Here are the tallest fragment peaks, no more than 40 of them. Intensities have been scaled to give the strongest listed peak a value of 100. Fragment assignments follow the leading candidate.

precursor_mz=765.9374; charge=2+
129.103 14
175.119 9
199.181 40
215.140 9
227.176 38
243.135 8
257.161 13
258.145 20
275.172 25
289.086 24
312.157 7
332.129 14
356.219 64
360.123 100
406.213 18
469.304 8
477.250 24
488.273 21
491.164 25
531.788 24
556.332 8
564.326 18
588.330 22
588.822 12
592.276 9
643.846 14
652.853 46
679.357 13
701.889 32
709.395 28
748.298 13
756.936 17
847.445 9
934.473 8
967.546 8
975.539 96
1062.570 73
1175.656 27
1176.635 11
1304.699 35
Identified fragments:
y8 975.539
y9 1062.570
b3 356.219
y11++ 652.853
a2 199.181
b2 227.176
y11 1304.699
y12++ 709.395
y10 1175.656
y9++ 531.788
y10++ 588.330
y8++ 488.273
y4 564.326
parent-H2O++ 756.936
y1-H2O 129.103
y11-H2O++ 643.846
y5 679.357
internal IE-CO 215.140
b9 967.546
internal IE 243.135
b5 556.332
b4 469.304
Likeliest peptide: IIEISPAKDFNRK
Confidence: 0.99
Mods: none
Elemental formula: C69H115N19O20
Monoisotopic mass: 1529.8566 Da
Explained intensity: 63%
Source protein: Replication protein A (rpa, Q6LYF9)
Residues: 80-92
Species: Methanococcus maripaludis
Neutral mass: 1529.860 Da

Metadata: The study covers Nitratidesulfovibrio vulgaris str. Hildenborough and Methanococcus maripaludis S2. The study examines how membrane proteins change when the methanogenic archaeon Methanococcus maripaludis grows in syntrophic coculture with the bacterium Desulfovibrio vulgaris. Monocultures of each partner and cocultures were grown anaerobically in CCMA medium to stationary phase, in 5 biological replicates each, and analysed by label-free proteomics. Conditions of this sample: treatment: monoculture; material: whole cells; medium: CCMA medium, anaerobic, 37 °C; time: stationary phase. Peptides were produced with trypsin as the protease. Instrument: Orbitrap Exploris 480, HCD.